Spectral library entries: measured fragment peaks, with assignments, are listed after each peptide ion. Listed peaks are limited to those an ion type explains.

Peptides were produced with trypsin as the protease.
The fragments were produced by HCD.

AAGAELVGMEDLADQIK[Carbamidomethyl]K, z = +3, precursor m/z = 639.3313
143.081 <74> [b2]
147.113 <18> [y1]
161.074 <16> [GM-CO internal]
172.108 <29> [a3]
189.069 <16> [GM internal]
200.103 <100> [b3]
201.087 <20> [AE internal]
243.143 <21> [a4]
244.092 <11> [DQ internal]
258.108 <69> [GAE internal]
271.140 <25> [b4]
314.172 <13> [AEL internal]
315.130 <19> [ADQ internal]
329.145 <21> [AGAE internal]
332.229 <54> [y2]
371.192 <42> [GAEL internal]
400.179 <17> [b5]
433.138 <13> [GMED internal]
445.316 <16> [y3]
513.262 <20> [b6]
556.346 <15> [y4-NH3]
573.371 <21> [y4]
612.334 <11> [b7]
652.829 <91> [y11 2+]
688.398 <40> [y5]
702.361 <66> [y12 2+]
758.905 <48> [y13 2+]
814.428 <13> [y14-H2O 2+]
823.426 <45> [y14 2+]
823.928 <50> [y14 2+ 13C]
858.945 <35> [y15 2+]
859.446 <43> [y15 2+ 13C]
872.520 <29> [y7]
887.457 <68> [y16 2+]
887.957 <93> [y16 2+ 13C]
987.546 <37> [y8]
1116.589 <41> [y9]
1247.628 <27> [y10]
1304.650 <73> [y11]
1403.720 <15> [y12]
1404.721 <16> [y12 13C]
How sure: 85%

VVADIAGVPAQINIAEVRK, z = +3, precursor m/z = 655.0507
141.102 <7> [PA-CO internal]
169.097 <8> [PA internal]
171.149 <87> [a2]
185.129 <6> [IA internal]
199.144 <57> [b2]
201.123 <9> [DI-CO internal]
228.134 <8> [IN internal]
229.118 <6> [DI internal]
242.149 <6> [QI internal]
270.182 <11> [b3]
286.140 <14> [VAD internal]
297.156 <29> [PAQ internal]
300.155 <17> [ADI internal]
303.214 <4> [y2]
357.177 <12> [DIAG internal]
385.208 <27> [b4]
399.223 <12> [VADI internal]
402.282 <14> [y3]
498.291 <7> [b5]
524.284 <7> [PAQIN internal]
531.323 <6> [y4]
569.330 <5> [b6]
571.337 <5> [y10 2+]
602.364 <21> [y5]
611.352 <7> [y11-NH3 2+]
619.864 <95> [y11 2+]
626.354 <5> [b7]
637.364 <5> [PAQINI internal]
669.401 <7> [y12 2+]
697.910 <30> [y13 2+]
715.446 <9> [y6]
725.420 <5> [b8]
733.428 <49> [y14 2+]
789.969 <7> [y15 2+]
790.473 <11> [y15 2+ 13C]
812.467 <5> [y7-NH3]
829.489 <34> [y7]
847.485 <8> [y16 2+]
847.984 <13> [y16 2+ 13C]
883.002 <33> [y17 2+]
883.503 <54> [y17 2+ 13C]
942.573 <26> [y8]
1070.632 <11> [y9]
1141.671 <11> [y10]
1238.722 <100> [y11]
1394.816 <7> [y13]
1395.815 <7> [y13 13C]
How sure: 99%